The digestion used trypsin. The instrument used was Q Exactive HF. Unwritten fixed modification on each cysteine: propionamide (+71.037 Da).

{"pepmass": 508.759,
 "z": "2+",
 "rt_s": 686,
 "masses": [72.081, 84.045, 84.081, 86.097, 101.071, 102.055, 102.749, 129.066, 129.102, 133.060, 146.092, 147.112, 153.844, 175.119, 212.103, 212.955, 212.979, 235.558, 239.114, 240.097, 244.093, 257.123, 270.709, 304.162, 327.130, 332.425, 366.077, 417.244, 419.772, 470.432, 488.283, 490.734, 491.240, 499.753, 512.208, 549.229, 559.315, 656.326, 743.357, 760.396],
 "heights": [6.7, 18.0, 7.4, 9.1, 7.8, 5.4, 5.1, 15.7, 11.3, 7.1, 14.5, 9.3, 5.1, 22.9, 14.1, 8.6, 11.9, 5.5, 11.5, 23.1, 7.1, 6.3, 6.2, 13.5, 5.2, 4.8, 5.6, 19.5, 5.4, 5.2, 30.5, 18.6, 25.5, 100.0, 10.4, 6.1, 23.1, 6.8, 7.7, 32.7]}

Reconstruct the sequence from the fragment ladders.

The 2+ precursor at m/z 508.759 corresponds to a neutral mass of 1015.503 Da.

y series (read from the C-terminus; start 19.018, water plus a proton):
y1 175.119: +156.101 = R
y2 304.162: +129.043 = E
y3 417.244: +113.082 = L/I
y4 488.283: +71.039 = A
y5 559.315: +71.032 = A
y7 760.396: +201.081 = a mass that would fit N + S
Final y -> MH+: 256.11 = a gap consistent with Q + Q

Combined: {256.11}{201.081}AALER. These steps give only the mass of each gap. Leu and Ile weigh the same, so both are written L.

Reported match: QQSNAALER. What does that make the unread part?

Gap 256.11 -> QQ (256.117)
Gap 201.081 -> SN (201.075)
Total: 1015.505 Da calculated, 1015.503 Da from the precursor.

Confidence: confident
Peak annotations: 84.045 (Imm-E-H2O); 86.097 (Imm-L/I); 101.071 (a1); 102.055 (Imm-E); 175.119 (y1); 239.114 (b2-H2O); 240.097 (b2-NH3); 257.123 (b2); 304.162 (y2); 327.130 (b3-NH3); 417.244 (y3); 488.283 (y4); 499.753 (precursor-H2O^2+); 512.208 (b5-NH3); 559.315 (y5); 656.326 (y6-NH3); 743.357 (y7-NH3); 760.396 (y7)